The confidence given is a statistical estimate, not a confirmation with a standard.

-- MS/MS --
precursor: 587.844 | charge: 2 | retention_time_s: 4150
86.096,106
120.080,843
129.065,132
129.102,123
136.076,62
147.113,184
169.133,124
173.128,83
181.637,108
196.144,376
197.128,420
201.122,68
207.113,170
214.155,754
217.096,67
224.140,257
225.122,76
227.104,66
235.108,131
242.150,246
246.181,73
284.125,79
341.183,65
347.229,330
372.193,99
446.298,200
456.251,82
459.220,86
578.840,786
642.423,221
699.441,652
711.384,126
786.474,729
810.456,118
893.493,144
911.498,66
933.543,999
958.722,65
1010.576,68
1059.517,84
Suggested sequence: QIFSGPVVTVK (prob. 99%)
Formula: C55H91N13O15 | Calculated monoisotopic mass: 1173.6758 Da | Bonds covered: 8 of 10 | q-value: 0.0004 | Neutral mass: 1173.673 Da
Assigned peaks: 933.543 [y9], 120.080 [imm F], 578.840 [parent-H2O++], 214.155 [a2], 786.474 [y8], 699.441 [y7], 197.128 [internal-PV], 347.229 [y3], 224.140 [b2-H2O], 242.150 [b2], 642.423 [y6], 446.298 [y4], 147.113 [y1], 207.113 [internal-FS-CO], 235.108 [internal-FS], 711.384 [b7-H2O], 169.133 [internal-PV-CO], 129.102 [y1-H2O], 810.456 [b8-H2O], 86.096 [imm L/I], 372.193 [b3-NH3], 459.220 [b4-NH3], 173.128 [internal-VT-CO], 225.122 [b2-NH3], 246.181 [y2], 1010.576 [b10-H2O], 201.122 [internal-VT], 217.096 [internal-FS-H2O], 911.498 [b9-H2O], 341.183 [internal-SGPV]

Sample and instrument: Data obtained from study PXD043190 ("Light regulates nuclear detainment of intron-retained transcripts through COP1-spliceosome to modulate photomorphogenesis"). This sample is of Arabidopsis thaliana origin. Experimental condition: genotype: DCS2 overexpression (YFP tag); treatment: immunoprecipitation bait DCS2 (YFP tag). Enzyme: trypsin. MS/MS on Orbitrap Fusion, fragmentation by HCD.